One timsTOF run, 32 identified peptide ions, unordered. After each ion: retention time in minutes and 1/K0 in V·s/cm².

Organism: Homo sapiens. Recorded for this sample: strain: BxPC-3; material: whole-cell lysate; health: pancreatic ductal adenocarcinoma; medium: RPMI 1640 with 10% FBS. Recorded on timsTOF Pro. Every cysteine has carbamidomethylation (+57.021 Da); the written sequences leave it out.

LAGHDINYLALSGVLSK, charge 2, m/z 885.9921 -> 1/K0 1.128, RT 41.9 min
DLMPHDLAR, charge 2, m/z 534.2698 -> 1/K0 0.856, RT 26.7 min
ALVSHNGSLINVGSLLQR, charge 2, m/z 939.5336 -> 1/K0 1.169, RT 40.4 min
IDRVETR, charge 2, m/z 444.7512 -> 1/K0 0.794, RT 10.8 min
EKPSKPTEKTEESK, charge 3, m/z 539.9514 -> 1/K0 0.809, RT 6.9 min
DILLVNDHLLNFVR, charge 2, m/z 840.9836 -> 1/K0 1.136, RT 49.9 min
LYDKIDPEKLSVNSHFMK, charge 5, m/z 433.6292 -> 1/K0 0.799, RT 32.1 min
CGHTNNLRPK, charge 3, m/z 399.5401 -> 1/K0 0.741, RT 7.2 min
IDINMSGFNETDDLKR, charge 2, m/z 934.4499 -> 1/K0 1.206, RT 35.5 min
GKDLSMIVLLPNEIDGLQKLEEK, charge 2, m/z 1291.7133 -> 1/K0 1.340, RT 49.6 min
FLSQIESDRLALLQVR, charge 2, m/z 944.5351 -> 1/K0 1.219, RT 42.6 min
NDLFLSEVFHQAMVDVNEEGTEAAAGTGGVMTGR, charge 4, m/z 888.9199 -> 1/K0 1.113, RT 58.7 min
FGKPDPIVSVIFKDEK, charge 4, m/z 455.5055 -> 1/K0 0.804, RT 37.4 min
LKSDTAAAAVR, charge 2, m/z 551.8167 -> 1/K0 0.869, RT 13.4 min
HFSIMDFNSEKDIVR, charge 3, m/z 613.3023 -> 1/K0 0.917, RT 35.8 min
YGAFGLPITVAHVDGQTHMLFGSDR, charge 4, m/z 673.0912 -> 1/K0 0.970, RT 46.0 min
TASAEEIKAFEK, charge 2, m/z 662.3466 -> 1/K0 0.981, RT 22.7 min
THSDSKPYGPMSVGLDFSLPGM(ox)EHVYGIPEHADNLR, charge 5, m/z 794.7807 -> 1/K0 1.062, RT 41.4 min
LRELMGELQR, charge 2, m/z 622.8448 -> 1/K0 0.952, RT 26.1 min
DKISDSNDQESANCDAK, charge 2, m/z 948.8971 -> 1/K0 1.072, RT 12.9 min
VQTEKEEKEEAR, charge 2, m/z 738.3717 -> 1/K0 1.013, RT 7.3 min
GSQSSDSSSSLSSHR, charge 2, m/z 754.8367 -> 1/K0 1.027, RT 7.6 min
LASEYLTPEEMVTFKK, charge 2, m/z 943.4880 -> 1/K0 1.165, RT 38.0 min
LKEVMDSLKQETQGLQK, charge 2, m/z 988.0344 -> 1/K0 1.231, RT 29.5 min
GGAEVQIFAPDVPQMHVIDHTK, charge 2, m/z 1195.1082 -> 1/K0 1.260, RT 38.6 min
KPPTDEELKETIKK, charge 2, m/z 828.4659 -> 1/K0 1.068, RT 17.2 min
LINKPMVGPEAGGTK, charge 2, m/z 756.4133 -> 1/K0 1.035, RT 20.8 min
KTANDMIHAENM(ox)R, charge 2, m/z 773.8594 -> 1/K0 1.008, RT 13.8 min
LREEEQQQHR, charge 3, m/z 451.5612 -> 1/K0 0.759, RT 7.1 min
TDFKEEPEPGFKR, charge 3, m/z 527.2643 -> 1/K0 0.771, RT 19.9 min
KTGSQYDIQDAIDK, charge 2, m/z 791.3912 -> 1/K0 1.033, RT 25.0 min
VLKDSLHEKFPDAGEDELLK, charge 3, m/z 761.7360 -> 1/K0 0.941, RT 31.4 min